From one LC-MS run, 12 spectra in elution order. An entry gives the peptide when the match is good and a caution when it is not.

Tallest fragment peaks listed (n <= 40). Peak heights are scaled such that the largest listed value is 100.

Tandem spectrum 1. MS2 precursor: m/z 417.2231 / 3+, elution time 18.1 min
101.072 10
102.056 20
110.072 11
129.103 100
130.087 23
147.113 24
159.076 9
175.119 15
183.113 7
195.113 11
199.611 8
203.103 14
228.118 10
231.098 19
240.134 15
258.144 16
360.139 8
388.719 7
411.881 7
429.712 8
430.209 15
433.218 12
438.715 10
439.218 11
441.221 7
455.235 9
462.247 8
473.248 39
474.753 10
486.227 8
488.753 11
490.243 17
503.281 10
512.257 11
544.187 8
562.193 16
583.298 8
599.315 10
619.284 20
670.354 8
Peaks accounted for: 147.113 y1 +K | 503.281 y4 +EVQ | 490.243 b3 +RFE[Carbamidomethyl] | 619.284 b4 +E | 438.715 b6²⁺ +KE | 129.103 y1-H2O | 130.087 y1-NH3 | 258.144 y2-NH3 | 429.712 b6-H2O²⁺ | 462.247 a3 | 101.072 immonium Q | 102.056 immonium E
Proposed sequence: RFE[Carbamidomethyl]EKEVQK
Probability correct: 30%
Other possibilities: [Carbamidomethyl]-RFEEKEVQK [25%]; RFEE[Carbamidomethyl]KEVQK [20%]; none of these [25%]
Same sequence; the site is what is uncertain.

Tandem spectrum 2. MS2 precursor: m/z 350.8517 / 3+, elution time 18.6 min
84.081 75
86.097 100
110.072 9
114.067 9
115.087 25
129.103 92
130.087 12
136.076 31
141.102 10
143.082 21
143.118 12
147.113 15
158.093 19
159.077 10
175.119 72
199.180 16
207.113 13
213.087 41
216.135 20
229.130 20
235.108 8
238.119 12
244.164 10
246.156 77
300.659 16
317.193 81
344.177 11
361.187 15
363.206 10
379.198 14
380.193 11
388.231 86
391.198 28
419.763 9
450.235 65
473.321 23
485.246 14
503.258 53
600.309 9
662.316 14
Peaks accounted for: 175.119 y1 +R | 246.156 y2 +A | 317.193 y3 +A | 388.231 y4 +A | 503.258 y5 +D | 600.309 y6 +P | 300.659 y6²⁺ | 216.135 b2 +SK | 379.198 b3 +Y | 450.235 b4 +A | 662.316 b6 +PD | 158.093 y1-NH3 | 229.130 y2-NH3 | 485.246 y5-H2O | 361.187 b3-H2O | 115.087 AA-CO internal | 143.082 AA internal | 207.113 YA-CO internal | 213.087 PD internal | 235.108 YA internal | 363.206 KYA internal | 84.081 immonium K-NH3 | 136.076 immonium Y
Proposed sequence: SKYAPDAAAR with an M+1 precursor
Probability correct: 99%
Modifications: none
Chemical formula: C45H72N14O15
Calculated mass: 1048.5302 Da
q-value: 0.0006
Residues the ladder does not order: S1-K2

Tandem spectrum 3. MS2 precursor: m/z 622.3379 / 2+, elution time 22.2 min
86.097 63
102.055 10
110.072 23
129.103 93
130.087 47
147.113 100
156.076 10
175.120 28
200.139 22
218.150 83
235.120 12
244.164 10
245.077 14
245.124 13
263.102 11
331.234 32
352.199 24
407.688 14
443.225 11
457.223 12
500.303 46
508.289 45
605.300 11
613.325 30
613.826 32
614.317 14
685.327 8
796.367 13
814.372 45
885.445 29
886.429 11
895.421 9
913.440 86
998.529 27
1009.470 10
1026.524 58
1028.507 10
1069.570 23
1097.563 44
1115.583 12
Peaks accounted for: 147.113 y1 +K | 218.150 y2 +A | 331.234 y3 +L | 500.303 y9²⁺ | 245.077 b2 +ED | 814.372 b7 | 407.688 b7²⁺ | 913.440 b8 +V | 457.223 b8²⁺ | 1026.524 b9 +L | 1097.563 b10 +A | 129.103 y1-H2O | 130.087 y1-NH3 | 200.139 y2-H2O | 796.367 b7-H2O | 895.421 b8-H2O | 102.055 a1 | 885.445 a8 | 998.529 a9 | 1069.570 a10 | 613.325 precursor-H2O²⁺ | 613.826 precursor-NH3²⁺ | 86.097 immonium L/I
Proposed sequence: EDVERGQVLAK
Probability correct: 99%
Modifications: none
Chemical formula: C52H90N16O19
Calculated mass: 1242.6568 Da
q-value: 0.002
Residues the ladder does not order: E1-D2, V3-Q7

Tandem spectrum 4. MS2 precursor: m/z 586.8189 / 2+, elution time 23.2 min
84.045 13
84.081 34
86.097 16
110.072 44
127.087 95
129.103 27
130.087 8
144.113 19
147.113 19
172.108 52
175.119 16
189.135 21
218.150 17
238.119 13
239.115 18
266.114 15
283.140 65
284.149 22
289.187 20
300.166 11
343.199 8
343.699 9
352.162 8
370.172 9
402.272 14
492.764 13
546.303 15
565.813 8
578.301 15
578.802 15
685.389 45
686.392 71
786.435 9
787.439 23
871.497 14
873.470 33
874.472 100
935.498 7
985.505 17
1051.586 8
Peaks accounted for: 147.113 y1 +K | 218.150 y2 +A | 289.187 y3 +A | 402.272 y4 +I | 685.389 y7 +PAD | 343.199 y7²⁺ | 786.435 y8 +T | 873.470 y9 +S | 300.166 b2 +K[Carbamyl]Q | 129.103 y1-H2O | 130.087 y1-NH3 | 283.140 b2-NH3 | 370.172 b3-NH3 | 284.149 b5-H2O²⁺ | 144.113 a1 | 578.301 precursor-NH3²⁺ | 84.045 immonium Q-NH3 | 84.081 immonium K-NH3 | 86.097 immonium L/I | 578.802 precursor-NH3²⁺ isotope
Proposed sequence: K[Carbamyl]QSTPADIAAK
Probability correct: 45%
Other possibilities: [Carbamyl]-KQSTPADIAAK [40%]
Same sequence; the site is what is uncertain.

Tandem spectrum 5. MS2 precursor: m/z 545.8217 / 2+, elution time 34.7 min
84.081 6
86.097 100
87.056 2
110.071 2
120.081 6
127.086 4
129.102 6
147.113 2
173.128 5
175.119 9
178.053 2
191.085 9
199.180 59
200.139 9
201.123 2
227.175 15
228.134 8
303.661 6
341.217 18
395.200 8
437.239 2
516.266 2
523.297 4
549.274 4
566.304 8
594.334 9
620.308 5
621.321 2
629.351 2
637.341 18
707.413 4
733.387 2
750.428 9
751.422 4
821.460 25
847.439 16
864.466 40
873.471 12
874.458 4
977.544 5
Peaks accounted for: 175.119 y1 +R | 395.200 y3 +GY | 566.304 y4 +K[Carbamyl] | 637.341 y5 +A | 750.428 y6 +L | 864.466 y7 +N | 977.544 y8 +I | 227.175 b2 +II | 341.217 b3 +N | 549.274 y4-NH3 | 620.308 y5-NH3 | 847.439 y7-NH3 | 199.180 a2 | 200.139 IN-CO internal | 228.134 IN internal | 86.097 immonium L/I | 87.056 immonium N
Proposed sequence: IINLAK[Carbamyl]GYR
Probability correct: 90%
Modifications: carbamylation on K6
Chemical formula: C49H83N15O13
Calculated mass: 1089.6295 Da
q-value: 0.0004
Residues the ladder does not order: G7-Y8

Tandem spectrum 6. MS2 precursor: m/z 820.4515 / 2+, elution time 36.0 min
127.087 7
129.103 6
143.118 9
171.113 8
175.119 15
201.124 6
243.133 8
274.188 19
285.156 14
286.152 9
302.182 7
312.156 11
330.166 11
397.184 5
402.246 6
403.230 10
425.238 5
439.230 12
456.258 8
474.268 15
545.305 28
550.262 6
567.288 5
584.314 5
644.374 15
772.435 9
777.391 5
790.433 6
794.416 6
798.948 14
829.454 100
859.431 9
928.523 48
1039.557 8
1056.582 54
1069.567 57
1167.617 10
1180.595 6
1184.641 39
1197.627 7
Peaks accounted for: 175.119 y1 +R | 274.188 y2 +V | 403.230 y3 +E | 474.268 y4 +A | 545.305 y5 +A | 644.374 y6 +V | 772.435 y7 +Q | 829.454 y8 +G | 928.523 y9 +V | 1056.582 y10 +Q | 1184.641 y11 +Q | 171.113 b2 +GI | 285.156 b3 +N | 456.258 b4 +K[Carbamyl] | 584.314 b5 +Q | 1039.557 y10-NH3 | 1167.617 y11-NH3 | 439.230 b4-NH3 | 567.288 b5-NH3 | 794.416 b7-NH3 | 143.118 a2 | 286.152 NK[Carbamyl] internal
Proposed sequence: GINK[Carbamyl]QQVGQVAAEVR
Probability correct: 90%
Modifications: carbamylation on K4
Chemical formula: C68H118N24O23
Calculated mass: 1638.8802 Da
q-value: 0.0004
Residues the ladder does not order: G1-I2

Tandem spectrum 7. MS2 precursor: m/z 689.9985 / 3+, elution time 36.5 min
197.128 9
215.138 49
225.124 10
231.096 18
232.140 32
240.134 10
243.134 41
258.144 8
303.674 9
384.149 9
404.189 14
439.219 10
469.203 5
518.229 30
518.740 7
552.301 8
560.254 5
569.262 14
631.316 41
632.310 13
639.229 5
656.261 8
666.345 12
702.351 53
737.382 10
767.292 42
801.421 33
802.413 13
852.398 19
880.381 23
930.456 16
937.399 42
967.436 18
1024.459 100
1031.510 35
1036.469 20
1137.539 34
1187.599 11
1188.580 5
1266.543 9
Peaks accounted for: 232.140 y2 +GR | 404.189 y4 +GD | 518.229 y5 +N | 631.316 y6 +L | 702.351 y7 +A | 801.421 y8 +V | 930.456 y9 +E | 1031.510 y10 +T | 1187.599 y12 +GV | 639.229 b6 | 767.292 b7 +Q | 384.149 b7²⁺ | 880.381 b8 +I | 937.399 b9 +G | 469.203 b9²⁺ | 1036.469 b10 +V | 518.740 b10²⁺ | 569.262 b11²⁺ +T | 1266.543 b12 +E | 560.254 b11-H2O²⁺ | 852.398 b17-NH3²⁺ | 231.096 TE internal | 240.134 GVT-H2O internal | 258.144 GVT internal
Proposed sequence: HAGEEDQIGVTEVALNGDGR with an M+1 precursor
Probability correct: 99%
Modifications: none
Chemical formula: C84H135N27O34
Calculated mass: 2065.9665 Da
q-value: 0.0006
Residues the ladder does not order: H1-D6, G17-D18, G19-R20

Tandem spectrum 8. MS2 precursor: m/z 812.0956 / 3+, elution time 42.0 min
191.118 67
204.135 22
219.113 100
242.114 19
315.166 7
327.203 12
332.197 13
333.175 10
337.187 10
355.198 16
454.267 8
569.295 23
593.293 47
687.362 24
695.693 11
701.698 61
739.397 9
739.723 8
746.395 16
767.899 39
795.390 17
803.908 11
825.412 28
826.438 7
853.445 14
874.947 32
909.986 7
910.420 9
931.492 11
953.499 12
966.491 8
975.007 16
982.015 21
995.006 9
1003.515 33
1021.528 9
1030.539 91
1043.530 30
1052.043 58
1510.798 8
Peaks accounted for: 204.135 y2 +GK | 333.175 y3 +E | 593.293 y5 +PY | 795.390 y7 +TT | 910.420 y8 +D | 767.899 y13²⁺ | 825.412 y14²⁺ +D | 874.947 y15²⁺ +V | 931.492 y16²⁺ +L | 975.007 y17²⁺ +S | 1003.515 y18²⁺ +G | 1052.043 y19²⁺ +P | 701.698 y19³⁺ | 739.397 y20³⁺ +L | 219.113 b2 +AF | 332.197 b3 +L | 315.166 y3-H2O | 966.491 y17-NH3²⁺ | 995.006 y18-NH3²⁺ | 1043.530 y19-NH3²⁺ | 191.118 a2 | 242.114 PGS internal | 355.198 LPGS internal | 454.267 PGSLV internal | 569.295 PGSLVD internal
Proposed sequence: AFLPGSLVDTRPVK[Carbamyl]DTTPYEGK
Probability correct: 75%
Other possibilities: none of these [25%]

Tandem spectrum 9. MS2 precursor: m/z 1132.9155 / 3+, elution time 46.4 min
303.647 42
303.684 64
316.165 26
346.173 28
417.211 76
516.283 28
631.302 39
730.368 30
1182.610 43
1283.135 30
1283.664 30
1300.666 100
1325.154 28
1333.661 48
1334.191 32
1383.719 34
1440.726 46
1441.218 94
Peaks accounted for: 1300.666 y14 | 1283.135 y26²⁺ | 1333.661 y27²⁺ +T | 1440.726 y29²⁺ +DV | 346.173 b3 +TPF | 417.211 b4 +A | 516.283 b5 +V | 631.302 b6 +D | 730.368 b7 +V | 1283.664 y14-NH3 | 1325.154 y27-NH3²⁺ | 316.165 PFA internal | 1441.218 y29²⁺ isotope
Proposed sequence: TPFAVDVTDSPYQYVVAGGKPQAGAGTISTNGVK with an M+1 precursor
Probability correct: 60%
Other possibilities: none of these [40%]

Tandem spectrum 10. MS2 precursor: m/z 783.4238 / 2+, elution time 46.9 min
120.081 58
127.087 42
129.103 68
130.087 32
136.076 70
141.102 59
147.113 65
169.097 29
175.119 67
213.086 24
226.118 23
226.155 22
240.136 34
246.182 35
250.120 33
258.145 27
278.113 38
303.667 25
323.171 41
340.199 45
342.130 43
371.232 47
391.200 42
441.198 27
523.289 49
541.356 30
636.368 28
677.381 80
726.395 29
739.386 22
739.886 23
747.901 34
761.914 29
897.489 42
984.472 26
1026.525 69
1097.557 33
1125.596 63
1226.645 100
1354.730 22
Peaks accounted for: 147.113 y1 +K | 246.182 y2 +V | 523.289 y4 +NY | 636.368 y5 +L | 897.489 y7 +NF | 1026.525 y8 +E | 1125.596 y9 +V | 1226.645 y10 +T | 747.901 y12²⁺ +PK[Carbamyl] | 169.097 b2 +AP | 340.199 b3 +K[Carbamyl] | 129.103 y1-H2O | 130.087 y1-NH3 | 739.386 y12-NH3²⁺ | 323.171 b3-NH3 | 141.102 a2 | 250.120 NY-CO internal | 278.113 NY internal | 391.200 LNY internal | 120.081 immonium F | 136.076 immonium Y | 739.886 y12-NH3²⁺ isotope
Proposed sequence: APK[Carbamyl]TVENFLNYVK
Probability correct: 85%
Other possibilities: none of these [15%]
Modifications: carbamylation on K3
Chemical formula: C72H112N18O21
Calculated mass: 1564.8249 Da
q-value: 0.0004
Residues the ladder does not order: N7-F8, N10-Y11

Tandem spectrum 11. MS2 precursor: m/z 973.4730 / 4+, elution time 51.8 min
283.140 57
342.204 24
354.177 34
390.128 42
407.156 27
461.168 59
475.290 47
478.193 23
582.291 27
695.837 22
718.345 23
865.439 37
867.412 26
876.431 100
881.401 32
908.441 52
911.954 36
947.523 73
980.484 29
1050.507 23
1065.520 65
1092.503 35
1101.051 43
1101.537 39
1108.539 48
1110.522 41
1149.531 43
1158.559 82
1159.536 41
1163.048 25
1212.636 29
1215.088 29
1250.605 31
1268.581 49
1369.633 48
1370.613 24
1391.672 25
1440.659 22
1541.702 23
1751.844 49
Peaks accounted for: 475.290 y4 | 947.523 y8 | 1212.636 y10 +HQ | 865.439 y15²⁺ | 1065.520 y19²⁺ | 1101.051 y20²⁺ +A | 1158.559 y21²⁺ +D | 1215.088 y22²⁺ +L | 1250.605 y23²⁺ +A | 1391.672 y26²⁺ +PNA | 342.204 b3 +VIE | 718.345 b6 +FND | 881.401 b7 +Y | 980.484 b8 +V | 1108.539 b9 +Q | 1751.844 b32²⁺ | 1092.503 y20-NH3²⁺ | 1149.531 y21-H2O²⁺ | 283.140 PNA internal | 354.177 PNAA internal | 582.291 PNAALD internal
Proposed sequence: VIEFNDYVQPNAALDAGDLDANGFQHQPFLDSQIK with an M+1 precursor
Probability correct: 85%
Other possibilities: none of these [15%]
Modifications: none
Chemical formula: C174H257N45O57
Calculated mass: 3888.8595 Da
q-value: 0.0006
Residues the ladder does not order: V1-E3, F4-D6, P10-A12, G17-D20, A21-Q25, H26-Q27, P28-D31, Q33-K35

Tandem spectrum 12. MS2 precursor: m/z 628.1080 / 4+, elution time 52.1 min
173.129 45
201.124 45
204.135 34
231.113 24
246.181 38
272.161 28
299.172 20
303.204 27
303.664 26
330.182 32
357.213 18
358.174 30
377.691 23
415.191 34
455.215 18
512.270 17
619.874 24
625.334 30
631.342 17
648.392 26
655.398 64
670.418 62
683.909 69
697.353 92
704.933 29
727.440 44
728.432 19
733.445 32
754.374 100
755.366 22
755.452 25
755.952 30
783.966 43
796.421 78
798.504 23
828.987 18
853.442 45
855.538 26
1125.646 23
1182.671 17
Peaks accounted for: none
Proposed sequence: not identified

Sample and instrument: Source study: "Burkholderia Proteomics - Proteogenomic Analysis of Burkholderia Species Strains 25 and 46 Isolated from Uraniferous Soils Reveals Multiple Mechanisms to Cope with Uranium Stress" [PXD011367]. In terms of species, the sample is from Burkholderia sp. H5.7(2011). Conditions of this sample: strain: SRS-46; genome: SAMN08567954; material: cells; treatment: untreated (no uranium); dose: 0 µM uranium; time: 1 day; medium: 4 M medium with 0.04% yeast extract. Cleavage enzyme: trypsin. Tandem mass spectra were obtained on Q Exactive.